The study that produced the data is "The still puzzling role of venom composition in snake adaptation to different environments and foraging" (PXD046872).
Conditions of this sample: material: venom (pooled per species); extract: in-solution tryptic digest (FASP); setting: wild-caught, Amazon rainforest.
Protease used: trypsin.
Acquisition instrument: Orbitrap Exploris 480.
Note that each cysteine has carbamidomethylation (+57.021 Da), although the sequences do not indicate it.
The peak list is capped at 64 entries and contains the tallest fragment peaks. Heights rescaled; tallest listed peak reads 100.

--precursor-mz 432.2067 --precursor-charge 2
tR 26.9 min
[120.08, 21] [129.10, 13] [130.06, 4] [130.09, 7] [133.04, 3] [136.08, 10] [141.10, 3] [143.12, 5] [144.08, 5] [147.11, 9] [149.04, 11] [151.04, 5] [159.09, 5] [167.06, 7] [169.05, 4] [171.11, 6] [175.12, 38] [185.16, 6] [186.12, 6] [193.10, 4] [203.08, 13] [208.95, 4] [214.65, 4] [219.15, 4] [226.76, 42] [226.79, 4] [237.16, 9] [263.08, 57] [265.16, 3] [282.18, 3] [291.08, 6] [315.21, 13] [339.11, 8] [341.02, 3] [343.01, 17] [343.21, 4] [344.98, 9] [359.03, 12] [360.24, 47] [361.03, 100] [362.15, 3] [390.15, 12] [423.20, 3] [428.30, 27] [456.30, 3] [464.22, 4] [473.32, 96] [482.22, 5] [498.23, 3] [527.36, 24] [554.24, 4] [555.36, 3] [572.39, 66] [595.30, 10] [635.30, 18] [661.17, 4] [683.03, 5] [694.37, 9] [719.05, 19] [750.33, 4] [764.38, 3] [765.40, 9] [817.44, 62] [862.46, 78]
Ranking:
1) LDHGMYK	highly likely
Mass error: -2.2 ppm; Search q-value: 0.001
Ions assigned:
[120.08, 21] [?] [129.10, 13] [y1-H2O] [130.06, 4] [?] [130.09, 7] [y1-NH3] [133.04, 3] [?] [136.08, 10] [imm. Y] [141.10, 3] [?] [143.12, 5] [?] [144.08, 5] [?] [147.11, 9] [y1] [149.04, 11] [?] [151.04, 5] [?] [159.09, 5] [?] [167.06, 7] [?] [169.05, 4] [?] [171.11, 6] [?] [175.12, 38] [?] [185.16, 6] [?] [186.12, 6] [?] [193.10, 4] [?] [203.08, 13] [?] [208.95, 4] [?] [214.65, 4] [?] [219.15, 4] [?] [226.76, 42] [?] [226.79, 4] [?] [237.16, 9] [?] [263.08, 57] [?] [265.16, 3] [?] [282.18, 3] [?] [291.08, 6] [?] [315.21, 13] [?] [339.11, 8] [?] [341.02, 3] [?] [343.01, 17] [?] [343.21, 4] [?] [344.98, 9] [?] [359.03, 12] [?] [360.24, 47] [?] [361.03, 100] [?] [362.15, 3] [?] [390.15, 12] [?] [423.20, 3] [b4] [428.30, 27] [?] [456.30, 3] [?] [464.22, 4] [?] [473.32, 96] [?] [482.22, 5] [?] [498.23, 3] [y4] [527.36, 24] [?] [554.24, 4] [b5] [555.36, 3] [?] [572.39, 66] [?] [595.30, 10] [?] [635.30, 18] [y5] [661.17, 4] [?] [683.03, 5] [?] [694.37, 9] [?] [719.05, 19] [?] [750.33, 4] [y6] [764.38, 3] [?] [765.40, 9] [?] [817.44, 62] [?] [862.46, 78] [?]